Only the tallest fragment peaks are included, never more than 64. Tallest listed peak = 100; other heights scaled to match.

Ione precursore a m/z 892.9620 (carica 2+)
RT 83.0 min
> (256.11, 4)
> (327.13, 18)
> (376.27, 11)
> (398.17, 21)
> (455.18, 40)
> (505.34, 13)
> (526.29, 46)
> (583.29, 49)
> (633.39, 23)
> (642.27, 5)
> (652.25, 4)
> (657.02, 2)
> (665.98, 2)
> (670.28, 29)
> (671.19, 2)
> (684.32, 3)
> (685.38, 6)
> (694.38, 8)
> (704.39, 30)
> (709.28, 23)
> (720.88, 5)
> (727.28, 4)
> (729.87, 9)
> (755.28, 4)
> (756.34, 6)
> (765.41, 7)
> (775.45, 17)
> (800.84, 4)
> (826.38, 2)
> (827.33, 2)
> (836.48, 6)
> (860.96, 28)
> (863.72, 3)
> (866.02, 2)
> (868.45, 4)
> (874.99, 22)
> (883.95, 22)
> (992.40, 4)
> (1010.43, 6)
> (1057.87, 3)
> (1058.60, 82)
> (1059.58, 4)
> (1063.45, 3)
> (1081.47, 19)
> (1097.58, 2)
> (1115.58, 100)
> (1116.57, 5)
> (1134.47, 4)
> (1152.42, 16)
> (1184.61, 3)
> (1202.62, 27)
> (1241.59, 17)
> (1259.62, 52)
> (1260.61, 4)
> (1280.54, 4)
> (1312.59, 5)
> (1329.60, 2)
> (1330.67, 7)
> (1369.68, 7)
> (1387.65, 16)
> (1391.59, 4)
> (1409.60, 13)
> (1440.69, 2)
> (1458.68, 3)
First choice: [Acetyl]-AAAAAGAGSGPWAAQEK[TMT6plex]
Conf.: firm
Modified residues: acetylation on the N-terminus and a TMT 6/10/11-plex tag on K17; Formula: C75[13C]4H122N21[15N]O25; Monoisotopic mass: 1783.9056 Da; Precursor mass error: +2.2 ppm; From protein: Vacuolar fusion protein CCZ1 homolog (CCZ1, P86791); Neutral mass: 1783.909 Da
Peak assignments:
| m/z | ion |
|---|---|
| 256.11 | b3 |
| 327.13 | b4 |
| 376.27 | y1 |
| 398.17 | b5 |
| 455.18 | b6 |
| 505.34 | y2 |
| 526.29 | b7 |
| 583.29 | b8 |
| 633.39 | y3 |
| 642.27 | a9 |
| 652.25 | b9-H2O |
| 670.28 | b9 |
| 671.19 | b9 13C |
| 685.38 | y12-H2O(2+) |
| 694.38 | y12(2+) |
| 704.39 | y4 |
| 709.28 | b10-H2O |
| 720.88 | y13-H2O(2+) |
| 727.28 | b10 |
| 729.87 | y13(2+) |
| 756.34 | y14-H2O(2+) |
| 765.41 | y14(2+) |
| 775.45 | y5 |
| 800.84 | y15(2+) |
| 836.48 | y16(2+) |
| 883.95 | p-H2O(2+) |
| 992.40 | b12-H2O |
| 1010.43 | b12 |
| 1058.60 | y7 |
| 1059.58 | y7 13C |
| 1063.45 | b13-H2O |
| 1081.47 | b13 |
| 1097.58 | y8-H2O |
| 1115.58 | y8 |
| 1116.57 | y8 13C |
| 1134.47 | b14-H2O |
| 1152.42 | b14 |
| 1184.61 | y9-H2O |
| 1202.62 | y9 |
| 1241.59 | y10-H2O |
| 1259.62 | y10 |
| 1260.61 | y10 13C |
| 1280.54 | b15 |
| 1312.59 | y11-H2O |
| 1330.67 | y11 |
| 1369.68 | y12-H2O |
| 1387.65 | y12 |
| 1391.59 | b16-H2O |
| 1409.60 | b16 |
| 1440.69 | y13-H2O |
| 1458.68 | y13 |

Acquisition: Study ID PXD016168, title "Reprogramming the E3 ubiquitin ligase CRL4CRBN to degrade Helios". The sample was obtained from Homo sapiens. Recorded for this sample: run type: fraction series; strain: Jurkat; material: cells; health: T-cell acute lymphoblastic leukemia cell line; time: 4 hours; tmt channels: vehicle (DMSO) x3, ALV1 1 µM, ALV2 1 µM; fraction: 5. Protein cleavage by trypsin. Instrument used: Orbitrap Fusion Lumos. Fragmentation used: CID. Low-resolution MS/MS; allow 0.5 m/z on fragment masses.